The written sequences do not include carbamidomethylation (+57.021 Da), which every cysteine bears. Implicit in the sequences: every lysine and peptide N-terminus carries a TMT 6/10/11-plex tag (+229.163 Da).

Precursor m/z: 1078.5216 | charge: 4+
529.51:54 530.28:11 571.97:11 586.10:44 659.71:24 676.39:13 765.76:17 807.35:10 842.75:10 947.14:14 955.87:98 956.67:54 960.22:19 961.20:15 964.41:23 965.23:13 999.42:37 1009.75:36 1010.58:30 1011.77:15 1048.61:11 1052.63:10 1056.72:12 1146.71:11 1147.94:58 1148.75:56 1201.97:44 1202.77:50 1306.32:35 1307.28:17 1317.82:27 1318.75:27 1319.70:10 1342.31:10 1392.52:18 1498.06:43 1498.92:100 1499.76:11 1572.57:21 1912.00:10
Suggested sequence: AVEFHEDLFPDTAGCVPATDPHSWWAGDNQQVQK
Confidence: very likely
Elemental formula: C187[13C]8H282N48[15N]2O59S
Calculated mass: 4310.0533 Da
Intensity explained: 45%
Bond coverage: 7 of 33
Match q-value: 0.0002
Species: Homo sapiens
Order not shown by the fragments: A1-F4, H5-L8, P10-C15, P17-D20, P21-H22, S23-K34
Assigned peaks:
| m/z | ion |
|---|---|
| 529.51 | b7 2+ or b3 |
| 586.10 | b8 2+ |
| 659.71 | b9 2+ |
| 676.39 | b4 |
| 765.76 | y18 3+ or b11 2+ |
| 955.87 | y14 2+ |
| 960.22 | b15 2+ |
| 1009.75 | b16 2+ |
| 1147.94 | y18 2+ |
| 1201.97 | b20 2+ |
| 1317.82 | b9 |
| 1318.75 | b22 2+ |
| 1498.06 | y25 2+ |

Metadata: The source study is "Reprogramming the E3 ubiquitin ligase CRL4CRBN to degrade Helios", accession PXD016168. Species sampled: Homo sapiens. The sample: run type: fraction series; strain: Jurkat; material: cells; health: T-cell acute lymphoblastic leukemia cell line; time: 4 hours; tmt channels: vehicle (DMSO) x3, ALV1 1 µM, ALV2 1 µM; fraction: 16. enzyme=trypsin. Acquisition details: instrument Orbitrap Fusion Lumos, fragmentation CID. Expect fragment mass errors of up to 0.5 m/z.